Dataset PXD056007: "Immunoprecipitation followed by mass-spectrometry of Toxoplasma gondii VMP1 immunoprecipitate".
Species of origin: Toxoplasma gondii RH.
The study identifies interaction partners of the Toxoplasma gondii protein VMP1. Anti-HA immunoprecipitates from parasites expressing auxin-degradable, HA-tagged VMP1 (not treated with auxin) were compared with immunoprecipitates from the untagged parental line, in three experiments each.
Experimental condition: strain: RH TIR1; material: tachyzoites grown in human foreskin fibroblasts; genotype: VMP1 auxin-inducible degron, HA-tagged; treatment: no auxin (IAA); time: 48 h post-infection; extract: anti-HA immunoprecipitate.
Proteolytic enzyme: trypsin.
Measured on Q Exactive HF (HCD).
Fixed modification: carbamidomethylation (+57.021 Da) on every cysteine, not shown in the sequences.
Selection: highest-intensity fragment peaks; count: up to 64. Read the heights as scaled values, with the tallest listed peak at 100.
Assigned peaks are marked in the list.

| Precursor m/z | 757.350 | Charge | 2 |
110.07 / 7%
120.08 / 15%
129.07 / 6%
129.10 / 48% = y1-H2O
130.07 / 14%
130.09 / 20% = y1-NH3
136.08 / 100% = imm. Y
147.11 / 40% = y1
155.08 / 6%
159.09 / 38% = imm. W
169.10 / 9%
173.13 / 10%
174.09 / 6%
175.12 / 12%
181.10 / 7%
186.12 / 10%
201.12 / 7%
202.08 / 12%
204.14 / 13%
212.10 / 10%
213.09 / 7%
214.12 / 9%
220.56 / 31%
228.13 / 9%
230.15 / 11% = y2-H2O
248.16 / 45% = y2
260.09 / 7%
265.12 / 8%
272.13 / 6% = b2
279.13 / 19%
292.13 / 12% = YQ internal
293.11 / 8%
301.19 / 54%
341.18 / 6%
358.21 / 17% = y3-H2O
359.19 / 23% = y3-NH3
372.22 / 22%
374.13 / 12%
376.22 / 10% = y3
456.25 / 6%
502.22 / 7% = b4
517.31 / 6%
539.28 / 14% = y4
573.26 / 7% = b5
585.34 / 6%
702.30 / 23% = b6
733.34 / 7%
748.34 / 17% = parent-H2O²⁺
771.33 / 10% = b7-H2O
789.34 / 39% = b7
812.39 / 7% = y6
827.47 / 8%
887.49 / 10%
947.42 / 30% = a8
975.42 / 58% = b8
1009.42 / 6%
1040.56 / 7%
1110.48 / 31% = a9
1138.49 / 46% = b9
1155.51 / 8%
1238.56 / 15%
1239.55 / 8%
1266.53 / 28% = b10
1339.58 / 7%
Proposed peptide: S(fo)RTEAESWYQTK
Conf.: 0.60
Runners-up: (fo)-SRTEAESWYQTK (0.20); SRT(fo)EAESWYQTK (0.05)
Positional isomers that this scan does not fully resolve.
Protein match: Keratin, type II cytoskeletal 5 (KRT5, P13647)
Protein positions: 353-364
Organism: Homo sapiens